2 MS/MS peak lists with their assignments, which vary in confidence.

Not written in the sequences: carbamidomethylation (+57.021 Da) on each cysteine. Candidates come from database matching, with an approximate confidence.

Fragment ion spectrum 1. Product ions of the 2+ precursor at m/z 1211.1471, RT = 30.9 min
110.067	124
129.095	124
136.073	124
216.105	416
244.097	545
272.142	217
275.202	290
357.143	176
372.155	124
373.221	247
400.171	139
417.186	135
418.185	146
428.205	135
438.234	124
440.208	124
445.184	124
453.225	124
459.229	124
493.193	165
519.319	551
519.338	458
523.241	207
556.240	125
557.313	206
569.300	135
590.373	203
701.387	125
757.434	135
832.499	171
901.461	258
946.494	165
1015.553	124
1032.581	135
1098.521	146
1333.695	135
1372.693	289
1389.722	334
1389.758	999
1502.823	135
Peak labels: {"y2 +KK": 275.202, "y4 +PF": 519.338, "y5 +A": 590.373, "y7 +NQ": 832.499, "y8 +N": 946.494, "y12": 1389.722, "y13 +I": 1502.823, "b9": 1032.581, "y6-NH3": 701.387, "y12-NH3": 1372.693, "b8-H2O": 901.461, "b9-NH3": 1015.553, "a2": 216.105, "internal-PFK": 373.221}
Potential peptides:
1. GWFQSSLLIGCILNNQAPFKK 45%
2. GWFQSSLLLGCILNNQAPFKK 45%

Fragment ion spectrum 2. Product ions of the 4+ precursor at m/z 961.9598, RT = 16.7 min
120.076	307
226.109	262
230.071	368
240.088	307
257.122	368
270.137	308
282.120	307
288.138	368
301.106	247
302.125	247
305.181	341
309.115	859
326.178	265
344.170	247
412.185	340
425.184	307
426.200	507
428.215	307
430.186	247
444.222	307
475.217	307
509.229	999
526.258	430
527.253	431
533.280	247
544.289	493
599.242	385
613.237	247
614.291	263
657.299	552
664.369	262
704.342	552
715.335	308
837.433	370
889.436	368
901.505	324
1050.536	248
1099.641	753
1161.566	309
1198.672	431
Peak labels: {"y3 +SAK": 305.181, "y5 +DL": 533.280, "y7 +GN": 704.342, "y9 +NA": 889.436, "y12 +NSA": 1161.566, "y7-NH3^2": 344.170}
Potential peptides:
1. (pyro)-QASITM(ox)GPSGNSGAAAAFLDAALAQHVFNSANAGNDLSAK 60%

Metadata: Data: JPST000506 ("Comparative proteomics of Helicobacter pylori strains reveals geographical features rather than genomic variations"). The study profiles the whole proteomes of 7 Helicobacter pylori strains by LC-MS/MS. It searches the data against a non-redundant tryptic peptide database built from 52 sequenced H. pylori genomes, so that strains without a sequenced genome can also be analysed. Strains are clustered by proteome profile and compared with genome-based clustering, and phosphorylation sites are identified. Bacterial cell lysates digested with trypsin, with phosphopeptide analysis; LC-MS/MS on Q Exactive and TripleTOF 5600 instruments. The sample: organism: Helicobacter pylori. Proteins were cut into peptides with trypsin.